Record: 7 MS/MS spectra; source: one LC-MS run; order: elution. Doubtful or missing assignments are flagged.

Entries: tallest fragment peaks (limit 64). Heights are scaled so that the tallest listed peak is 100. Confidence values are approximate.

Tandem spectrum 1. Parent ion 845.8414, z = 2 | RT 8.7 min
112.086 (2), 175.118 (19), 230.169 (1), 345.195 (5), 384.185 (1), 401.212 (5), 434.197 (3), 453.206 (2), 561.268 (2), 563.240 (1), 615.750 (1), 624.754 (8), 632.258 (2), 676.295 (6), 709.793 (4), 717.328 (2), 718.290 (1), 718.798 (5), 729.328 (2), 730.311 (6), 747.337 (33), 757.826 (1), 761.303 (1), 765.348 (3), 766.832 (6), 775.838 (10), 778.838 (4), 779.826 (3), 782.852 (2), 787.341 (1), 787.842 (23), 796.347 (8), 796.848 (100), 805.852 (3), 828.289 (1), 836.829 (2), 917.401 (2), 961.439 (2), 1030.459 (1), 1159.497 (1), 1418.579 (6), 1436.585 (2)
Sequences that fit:
1. (tmt)-DSEDRES(ph)EGSDR, probability 99%
Peak annotations:
m/z 112.086: immonium R-NH3
m/z 175.118: y(1)
m/z 230.169: tag ion
m/z 345.195: b(1)
m/z 434.197: y(4)
m/z 561.268: b(3)
m/z 563.240: y(5)
m/z 624.754: y(11)-H3PO4++
m/z 632.258: y(6)-H3PO4
m/z 676.295: b(4)
m/z 709.793: b(11)-H3PO4++
m/z 761.303: y(7)-H3PO4
m/z 796.848: prec-H3PO4++
m/z 836.829: prec-H2O++
m/z 917.401: y(8)-H3PO4
m/z 961.439: b(6)
m/z 1030.459: b(7)-H3PO4
m/z 1159.497: b(8)-H3PO4
m/z 1418.579: b(11)-H3PO4

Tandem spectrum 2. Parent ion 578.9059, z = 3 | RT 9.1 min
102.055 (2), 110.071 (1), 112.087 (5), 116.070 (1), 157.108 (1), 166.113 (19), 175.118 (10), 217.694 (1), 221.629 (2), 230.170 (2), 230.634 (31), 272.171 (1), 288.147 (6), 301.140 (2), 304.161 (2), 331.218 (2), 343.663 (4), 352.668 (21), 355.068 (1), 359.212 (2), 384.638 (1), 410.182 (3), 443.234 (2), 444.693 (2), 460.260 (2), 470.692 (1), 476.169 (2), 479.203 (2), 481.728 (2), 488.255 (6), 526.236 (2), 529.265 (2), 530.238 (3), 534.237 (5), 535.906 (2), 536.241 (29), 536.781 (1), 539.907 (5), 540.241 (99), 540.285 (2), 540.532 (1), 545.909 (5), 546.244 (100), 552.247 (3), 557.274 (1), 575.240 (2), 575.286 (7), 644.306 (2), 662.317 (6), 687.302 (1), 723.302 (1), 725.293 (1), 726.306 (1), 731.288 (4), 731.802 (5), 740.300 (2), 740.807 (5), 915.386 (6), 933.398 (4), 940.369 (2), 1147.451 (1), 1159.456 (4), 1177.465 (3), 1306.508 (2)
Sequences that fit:
1. (tmt)-EESSSS(ph)DEDERR, probability 90%
Peak annotations:
m/z 102.055: immonium E
m/z 112.087: immonium R-NH3
m/z 157.108: y(1)-H2O
m/z 166.113: y(2)++
m/z 175.118: y(1)
m/z 221.629: y(3)-H2O++
m/z 230.170: tag ion
m/z 230.634: y(3)++
m/z 288.147: y(4)++
m/z 331.218: y(2)
m/z 343.663: y(5)-H2O++
m/z 352.668: y(5)++
m/z 359.212: b(1)
m/z 410.182: y(6)++
m/z 443.234: y(3)-NH3
m/z 444.693: y(7)-H3PO4++
m/z 460.260: y(3)
m/z 488.255: b(2)
m/z 546.244: prec-H3PO4+++
m/z 557.274: b(3)-H2O
m/z 575.240: y(10)-H3PO4++
m/z 575.286: b(3)
m/z 644.306: b(4)-H2O
m/z 662.317: b(4)
m/z 687.302: y(5)-NH3
m/z 731.802: b(11)-H3PO4++
m/z 933.398: b(7)-H3PO4
m/z 1177.465: b(9)-H3PO4
m/z 1306.508: b(10)-H3PO4

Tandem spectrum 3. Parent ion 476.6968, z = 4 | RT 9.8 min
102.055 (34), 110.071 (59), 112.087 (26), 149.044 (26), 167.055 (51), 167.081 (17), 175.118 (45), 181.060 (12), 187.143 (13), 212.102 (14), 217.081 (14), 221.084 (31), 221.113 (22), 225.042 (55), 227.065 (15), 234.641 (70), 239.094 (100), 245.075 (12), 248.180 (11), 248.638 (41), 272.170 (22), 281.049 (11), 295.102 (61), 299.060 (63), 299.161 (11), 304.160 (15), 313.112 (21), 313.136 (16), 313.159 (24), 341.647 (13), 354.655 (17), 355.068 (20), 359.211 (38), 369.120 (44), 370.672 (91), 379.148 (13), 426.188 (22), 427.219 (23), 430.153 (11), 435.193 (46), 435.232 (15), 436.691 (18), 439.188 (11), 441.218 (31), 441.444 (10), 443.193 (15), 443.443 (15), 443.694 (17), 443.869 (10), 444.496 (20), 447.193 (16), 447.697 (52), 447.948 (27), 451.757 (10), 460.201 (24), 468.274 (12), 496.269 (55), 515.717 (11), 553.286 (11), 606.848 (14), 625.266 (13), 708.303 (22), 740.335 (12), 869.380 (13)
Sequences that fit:
1. (tmt)-EHEDEPNTS(ph)DHER, probability 98%
Peak annotations:
m/z 102.055: immonium E
m/z 110.071: immonium H
m/z 112.087: immonium R-NH3
m/z 175.118: y(1)
m/z 221.113: y(3)++
m/z 248.638: b(2)++
m/z 304.160: y(2)
m/z 313.136: y(5)-H3PO4++
m/z 313.159: b(3)++
m/z 359.211: b(1)
m/z 370.672: b(4)++
m/z 426.188: b(5)-H2O++
m/z 435.193: b(5)++
m/z 441.218: y(3)
m/z 468.274: a(2)
m/z 496.269: b(2)
m/z 625.266: y(5)-H3PO4
m/z 740.335: b(4)
m/z 869.380: b(5)

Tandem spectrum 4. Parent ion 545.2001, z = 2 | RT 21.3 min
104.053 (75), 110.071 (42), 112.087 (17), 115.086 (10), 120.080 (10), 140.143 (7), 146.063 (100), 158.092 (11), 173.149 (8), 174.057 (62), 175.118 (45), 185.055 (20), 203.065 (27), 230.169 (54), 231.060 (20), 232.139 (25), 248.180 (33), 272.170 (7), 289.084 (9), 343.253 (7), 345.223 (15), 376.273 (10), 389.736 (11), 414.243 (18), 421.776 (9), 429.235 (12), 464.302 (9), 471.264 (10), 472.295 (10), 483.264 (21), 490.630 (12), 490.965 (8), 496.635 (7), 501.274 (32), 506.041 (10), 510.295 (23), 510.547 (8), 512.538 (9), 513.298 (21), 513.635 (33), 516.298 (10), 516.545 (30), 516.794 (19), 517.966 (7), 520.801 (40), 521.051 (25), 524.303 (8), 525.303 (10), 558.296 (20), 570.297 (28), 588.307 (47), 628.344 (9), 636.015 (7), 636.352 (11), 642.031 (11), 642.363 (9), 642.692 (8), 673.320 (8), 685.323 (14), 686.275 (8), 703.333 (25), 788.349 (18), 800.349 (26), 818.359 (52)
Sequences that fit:
1. (ac)-MDDSSS(ph)LGR, probability 85%
2. (ac)-MDDSS(ph)SLGR, probability 10%
Peak annotations for the leading candidate:
m/z 104.053: immonium M
m/z 112.087: immonium R-NH3
m/z 146.063: a(1)
m/z 158.092: y(1)-NH3
m/z 174.057: b(1)
m/z 175.118: y(1)
m/z 232.139: y(2)
m/z 289.084: b(2)
m/z 345.223: y(3)
m/z 414.243: y(4)-H3PO4
m/z 501.274: y(5)-H3PO4
m/z 588.307: y(6)-H3PO4
m/z 703.333: y(7)-H3PO4
m/z 818.359: y(8)-H3PO4

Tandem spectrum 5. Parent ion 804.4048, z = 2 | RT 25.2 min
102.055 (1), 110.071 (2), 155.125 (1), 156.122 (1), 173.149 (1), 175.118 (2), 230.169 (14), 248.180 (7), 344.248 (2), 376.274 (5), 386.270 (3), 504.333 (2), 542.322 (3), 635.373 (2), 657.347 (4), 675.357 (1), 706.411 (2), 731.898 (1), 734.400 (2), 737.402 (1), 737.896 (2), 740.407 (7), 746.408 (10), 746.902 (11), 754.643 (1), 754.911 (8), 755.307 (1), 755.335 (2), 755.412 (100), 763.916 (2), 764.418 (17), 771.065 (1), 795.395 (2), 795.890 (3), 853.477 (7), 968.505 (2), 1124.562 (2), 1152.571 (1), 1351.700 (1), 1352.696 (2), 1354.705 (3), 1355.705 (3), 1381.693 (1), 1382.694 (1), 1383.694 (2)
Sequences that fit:
1. (tmt)-RSS(ph)DFAMQK(tmt), probability 55%
2. (tmt)-RS(ph)SDFAMQK(tmt), probability 45%
Peak annotations for the leading candidate:
m/z 230.169: tag ion
m/z 376.274: y(1)
m/z 386.270: b(1)
m/z 504.333: y(2)
m/z 542.322: b(3)-H3PO4
m/z 635.373: y(3)
m/z 657.347: b(4)-H3PO4
m/z 706.411: y(4)
m/z 755.412: prec-H3PO4++
m/z 795.395: prec-H2O++
m/z 795.890: prec-NH3++
m/z 853.477: y(5)
m/z 968.505: y(6)
m/z 1124.562: y(8)-H3PO4

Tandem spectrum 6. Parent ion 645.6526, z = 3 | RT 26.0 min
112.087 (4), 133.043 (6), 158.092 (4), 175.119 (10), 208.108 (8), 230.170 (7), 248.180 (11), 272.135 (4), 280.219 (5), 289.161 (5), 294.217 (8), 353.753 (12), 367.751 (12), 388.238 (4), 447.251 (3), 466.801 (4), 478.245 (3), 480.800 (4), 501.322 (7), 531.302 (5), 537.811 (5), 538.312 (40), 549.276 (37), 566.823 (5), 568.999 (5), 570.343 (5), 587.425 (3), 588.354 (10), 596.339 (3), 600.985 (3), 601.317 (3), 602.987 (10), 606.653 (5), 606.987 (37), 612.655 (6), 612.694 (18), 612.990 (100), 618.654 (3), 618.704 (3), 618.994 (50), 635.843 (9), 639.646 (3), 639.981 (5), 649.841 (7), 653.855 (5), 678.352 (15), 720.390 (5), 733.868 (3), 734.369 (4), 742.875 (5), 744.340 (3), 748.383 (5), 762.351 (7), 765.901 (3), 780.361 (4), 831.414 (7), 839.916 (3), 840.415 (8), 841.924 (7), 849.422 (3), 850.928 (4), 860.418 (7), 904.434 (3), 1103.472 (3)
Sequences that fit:
1. (tmt)-K(tmt)FPEDGSS(ph)PYGGR, probability 85%
2. (tmt)-K(tmt)FPEDGS(ph)SPYGGR, probability 10%
Peak annotations for the leading candidate:
m/z 112.087: immonium R-NH3
m/z 158.092: y(1)-NH3
m/z 175.119: y(1)
m/z 230.170: tag ion
m/z 272.135: y(3)-NH3
m/z 289.161: y(3)
m/z 294.217: b(1)++
m/z 367.751: b(2)++
m/z 480.800: b(4)++
m/z 538.312: b(5)++
m/z 549.276: y(5)
m/z 566.823: b(6)++
m/z 587.425: b(1)
m/z 612.990: prec-H3PO4+++
m/z 639.646: prec-H2O+++
m/z 639.981: prec-NH3+++
m/z 762.351: y(8)-H3PO4
m/z 1103.472: y(11)-H3PO4

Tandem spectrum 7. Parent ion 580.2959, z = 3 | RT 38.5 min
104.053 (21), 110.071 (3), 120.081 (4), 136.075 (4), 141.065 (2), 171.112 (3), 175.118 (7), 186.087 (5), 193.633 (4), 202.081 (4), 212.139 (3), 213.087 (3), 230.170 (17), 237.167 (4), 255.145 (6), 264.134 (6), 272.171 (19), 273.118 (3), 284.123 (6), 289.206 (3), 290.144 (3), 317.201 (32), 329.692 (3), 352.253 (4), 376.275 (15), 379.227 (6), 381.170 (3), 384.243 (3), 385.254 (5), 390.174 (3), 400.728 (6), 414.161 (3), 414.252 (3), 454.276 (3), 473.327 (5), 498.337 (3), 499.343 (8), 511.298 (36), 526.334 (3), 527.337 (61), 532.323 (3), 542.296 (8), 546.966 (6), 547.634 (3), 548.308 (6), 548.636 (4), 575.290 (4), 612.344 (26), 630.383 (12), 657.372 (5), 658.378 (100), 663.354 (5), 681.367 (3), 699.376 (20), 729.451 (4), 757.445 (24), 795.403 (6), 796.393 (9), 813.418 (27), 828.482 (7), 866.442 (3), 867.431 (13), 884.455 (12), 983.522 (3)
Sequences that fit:
1. (tmt)-SPLMVANSTGS(ph)LPR, probability 98%
Peak annotations:
m/z 104.053: immonium M
m/z 171.112: VA internal
m/z 175.118: y(1)
m/z 186.087: AN internal
m/z 202.081: NS internal
m/z 230.170: tag ion
m/z 255.145: y(2)-NH3
m/z 272.171: y(2)
m/z 273.118: ANS internal
m/z 289.206: a(1)
m/z 317.201: b(1)
m/z 385.254: y(3)
m/z 390.174: y(7)-H2O++
m/z 414.252: b(2)
m/z 454.276: y(4)-H3PO4
m/z 499.343: a(3)
m/z 511.298: y(5)-H3PO4
m/z 527.337: b(3)
m/z 547.634: prec-H3PO4+++
m/z 612.344: y(6)-H3PO4
m/z 630.383: a(4)
m/z 658.378: b(4)
m/z 699.376: y(7)-H3PO4
m/z 729.451: a(5)
m/z 757.445: b(5)
m/z 813.418: y(8)-H3PO4
m/z 828.482: b(6)
m/z 884.455: y(9)-H3PO4
m/z 983.522: y(10)-H3PO4

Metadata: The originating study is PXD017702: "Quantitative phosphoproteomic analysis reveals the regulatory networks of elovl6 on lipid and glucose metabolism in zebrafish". Sample: Danio rerio. Conditions of this sample: material: liver; extract: IMAC phosphopeptide enrichment; tmt mix: wild type and elovl6 knockout livers. The enzyme used for digestion was trypsin. Peptides were fragmented with HCD and the spectra were recorded on Q Exactive Plus.